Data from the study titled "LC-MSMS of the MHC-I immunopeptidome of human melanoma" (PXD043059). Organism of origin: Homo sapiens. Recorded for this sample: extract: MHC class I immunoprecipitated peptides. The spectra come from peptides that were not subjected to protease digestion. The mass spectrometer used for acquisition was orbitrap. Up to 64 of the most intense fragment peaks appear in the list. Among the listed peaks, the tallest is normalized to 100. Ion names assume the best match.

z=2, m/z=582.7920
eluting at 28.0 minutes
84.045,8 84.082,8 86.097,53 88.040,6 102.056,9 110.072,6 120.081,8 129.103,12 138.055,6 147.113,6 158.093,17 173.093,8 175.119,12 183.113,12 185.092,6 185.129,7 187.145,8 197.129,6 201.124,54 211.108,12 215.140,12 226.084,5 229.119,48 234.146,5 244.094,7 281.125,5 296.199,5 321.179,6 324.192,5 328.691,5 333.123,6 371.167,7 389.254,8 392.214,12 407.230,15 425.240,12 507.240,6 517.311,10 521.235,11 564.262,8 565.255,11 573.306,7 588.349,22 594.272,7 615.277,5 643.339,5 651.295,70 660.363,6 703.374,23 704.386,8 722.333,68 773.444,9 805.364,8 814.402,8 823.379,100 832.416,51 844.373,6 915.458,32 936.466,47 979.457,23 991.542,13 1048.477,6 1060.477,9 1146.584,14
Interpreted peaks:
147.113 → y1
234.146 → y2
321.179 → y3
392.214 → y4
507.240 → y5
594.272 → y6
651.295 → y7
722.333 → y8
823.379 → y9
936.466 → y10
229.119 → b2
129.103 → y1-H2O
805.364 → y9-H2O
211.108 → b2-H2O
324.192 → b3-H2O
425.240 → b4-H2O
102.056 → a1
201.124 → a2
173.093 → internal-TA
187.145 → internal-IT-CO
197.129 → internal-IT-H2O
215.140 → internal-IT
84.045 → immonium E-H2O
84.082 → immonium K-NH3
86.097 → immonium L/I
88.040 → immonium D
Sequence: EVITAGSDASSK
Certainty: 0.99
Molecular formula: C47H81N13O21
Monoisotopic mass: 1163.5670 Da
Cleavages seen: 10 of 11
Taxon: Homo sapiens
Likely co-fragmented peptide: NAM[Oxidation]EDAQTLR, 2+, precursor 582.77. Ions: y1 175.119, b3 333.123, y3 389.254, y4 517.311, y5 588.349, y6 703.374, y7 832.416, y8 979.457